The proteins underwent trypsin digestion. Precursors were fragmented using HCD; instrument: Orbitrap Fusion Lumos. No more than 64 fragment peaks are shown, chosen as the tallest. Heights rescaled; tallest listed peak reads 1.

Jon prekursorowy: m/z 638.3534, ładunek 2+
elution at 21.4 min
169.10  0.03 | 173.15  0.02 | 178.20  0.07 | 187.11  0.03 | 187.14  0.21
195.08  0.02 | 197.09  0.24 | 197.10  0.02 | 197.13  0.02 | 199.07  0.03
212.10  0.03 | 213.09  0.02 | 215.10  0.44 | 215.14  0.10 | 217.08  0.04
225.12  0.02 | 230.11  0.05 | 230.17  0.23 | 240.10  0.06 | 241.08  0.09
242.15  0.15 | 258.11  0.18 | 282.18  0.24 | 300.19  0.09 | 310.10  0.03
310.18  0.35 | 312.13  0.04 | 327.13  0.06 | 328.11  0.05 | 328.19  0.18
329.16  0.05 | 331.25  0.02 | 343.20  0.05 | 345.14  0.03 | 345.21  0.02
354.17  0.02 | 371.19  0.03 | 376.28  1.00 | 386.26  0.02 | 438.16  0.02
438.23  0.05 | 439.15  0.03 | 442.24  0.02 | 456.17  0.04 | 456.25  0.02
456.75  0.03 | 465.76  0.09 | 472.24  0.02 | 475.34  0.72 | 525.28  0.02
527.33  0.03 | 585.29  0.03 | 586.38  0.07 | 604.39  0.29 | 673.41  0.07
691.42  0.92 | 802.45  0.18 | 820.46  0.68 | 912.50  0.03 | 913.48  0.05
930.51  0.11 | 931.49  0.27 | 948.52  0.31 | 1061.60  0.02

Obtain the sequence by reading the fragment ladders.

Precursor: m/z 638.3534; charge: 2+; neutral mass: 1274.692 Da.

From the C-terminus, the y series, with water plus one proton (19.018) as its origin:
y1 376.28: +357.26 = K(+229.16)
y2 475.34: +99.06 = V
y3 604.39: +129.05 = E
y4 691.42: +87.03 = S
y5 820.46: +129.04 = E
y6 948.52: +128.06 = Q
y7 1061.60: +113.08 = L/I
Last y ion to MH+: 214.10 = tentatively D + V, order unknown

b series read N-terminus first; origin at a proton (1.007):
b2 215.10: +214.09 = tentatively D + V, order unknown
b3 328.19: +113.09 = L/I
b4 456.25: +128.06 = Q
b5 585.29: +129.04 = E

What the steps support is <gap 214.09>LQESEVK(tmt); they leave the rest open. Mass does not tell L from I, so L stands for either.

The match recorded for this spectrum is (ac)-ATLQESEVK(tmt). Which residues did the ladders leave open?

(ac)-AT weighs 214.095, for the gap of 214.09.
Whole peptide: calculated 1274.692 Da, measured 1274.692.

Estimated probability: 99%
Peak labels:
y1 376.28
y2 475.34
y3 604.39
y4 691.42
y5 820.46
y6 948.52
y7 1061.60
b2 215.10
b3 328.19
b4 456.25
b5 585.29
y3-H2O 586.38
y4-H2O 673.41
y5-H2O 802.45
y6-H2O 930.51
y6-NH3 931.49
y6-H2O 2+ 465.76
b2-H2O 197.09
b3-H2O 310.18
b4-H2O 438.23
a2 187.11
a3 300.19
int. TL-CO 187.14
int. TL-H2O 197.13
int. ES-H2O 199.07
int. TL 215.14
int. ES 217.08
int. QE-CO 230.11
int. QE-H2O 240.10
int. LQ 242.15
int. QE 258.11
int. QES-H2O 327.13
int. TLQ 343.20
int. QES 345.14
int. LQE 371.19
int. TLQE 472.24
whole tag 230.17